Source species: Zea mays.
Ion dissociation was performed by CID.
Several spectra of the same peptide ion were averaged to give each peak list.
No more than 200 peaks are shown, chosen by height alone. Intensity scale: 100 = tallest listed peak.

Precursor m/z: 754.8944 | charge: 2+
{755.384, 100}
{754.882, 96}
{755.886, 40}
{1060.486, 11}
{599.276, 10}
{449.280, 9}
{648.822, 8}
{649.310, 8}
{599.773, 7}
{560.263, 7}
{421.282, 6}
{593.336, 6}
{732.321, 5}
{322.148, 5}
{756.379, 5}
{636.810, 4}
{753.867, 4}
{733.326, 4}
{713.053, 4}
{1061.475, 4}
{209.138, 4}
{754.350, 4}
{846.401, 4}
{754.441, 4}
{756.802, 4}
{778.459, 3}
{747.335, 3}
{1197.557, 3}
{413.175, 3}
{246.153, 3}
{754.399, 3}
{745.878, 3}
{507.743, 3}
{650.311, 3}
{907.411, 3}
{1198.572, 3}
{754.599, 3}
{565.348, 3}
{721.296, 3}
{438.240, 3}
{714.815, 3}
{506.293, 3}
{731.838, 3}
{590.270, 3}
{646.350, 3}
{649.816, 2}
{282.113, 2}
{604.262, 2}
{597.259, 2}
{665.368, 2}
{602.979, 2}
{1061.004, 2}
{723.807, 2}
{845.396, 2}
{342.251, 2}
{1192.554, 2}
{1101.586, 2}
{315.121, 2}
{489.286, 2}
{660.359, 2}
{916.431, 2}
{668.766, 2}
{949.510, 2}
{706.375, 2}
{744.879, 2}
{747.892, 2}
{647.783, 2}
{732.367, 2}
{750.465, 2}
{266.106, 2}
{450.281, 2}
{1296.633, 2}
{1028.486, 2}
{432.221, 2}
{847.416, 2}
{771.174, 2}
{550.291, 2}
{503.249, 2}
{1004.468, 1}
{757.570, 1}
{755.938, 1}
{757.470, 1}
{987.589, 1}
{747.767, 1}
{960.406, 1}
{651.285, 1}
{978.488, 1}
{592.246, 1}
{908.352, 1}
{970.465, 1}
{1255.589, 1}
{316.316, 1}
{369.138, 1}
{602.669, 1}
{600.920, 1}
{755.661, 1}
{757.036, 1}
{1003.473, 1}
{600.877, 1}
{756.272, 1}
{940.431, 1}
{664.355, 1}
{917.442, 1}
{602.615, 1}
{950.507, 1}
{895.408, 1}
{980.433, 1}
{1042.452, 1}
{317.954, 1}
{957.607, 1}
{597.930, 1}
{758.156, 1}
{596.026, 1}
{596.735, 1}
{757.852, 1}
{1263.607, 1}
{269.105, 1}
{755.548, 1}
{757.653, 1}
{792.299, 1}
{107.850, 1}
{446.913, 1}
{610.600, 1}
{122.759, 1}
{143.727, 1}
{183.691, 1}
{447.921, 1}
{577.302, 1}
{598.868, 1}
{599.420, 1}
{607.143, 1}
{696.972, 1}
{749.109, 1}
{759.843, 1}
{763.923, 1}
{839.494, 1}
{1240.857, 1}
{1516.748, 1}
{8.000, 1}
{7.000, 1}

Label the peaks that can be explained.
246.153 y2 +AR, 432.221 y4 +DA, 560.263 y5 +Q, 732.321 y7 +GD, 845.396 y8 +I, 916.431 y9 +A, 1003.473 y10 +S, 1060.486 y11 +G, 1197.557 y12 +H, 599.276 y12++, 1296.633 y13 +V, 648.822 y13++, 449.280 b4, 506.293 b5 +G, 593.336 b6 +S, 664.355 b7 +A, 949.510 b10 +IGD, 1192.554 b12 +QD, 1263.607 b13 +A, 1042.452 y11-H2O, 590.270 y12-H2O++, 646.350 b7-H2O, 421.282 a4, 745.878 p-H2O++, 754.882 p++, 282.113 HGS internal, 315.121 QDA internal, 450.281 b4 isotope, 599.773 y12++ isotope, 733.326 y7 isotope, 755.384 p++ isotope, 755.886 p++ 2nd isotope, 756.379 p++ 3rd isotope, 917.442 y9 isotope, 950.507 b10 isotope, 1004.468 y10 isotope, 1061.475 y11 isotope, 1198.572 y12 isotope

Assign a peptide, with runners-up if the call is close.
{"VLVHGSAIGDQDAAR": "99%"}

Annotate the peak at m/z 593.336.
m/z 593.336 = b6; the first 6 residues (VLVHGS), charge 1+.

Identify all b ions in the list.
b4, b5, b6, b7, b10, b12 and b13.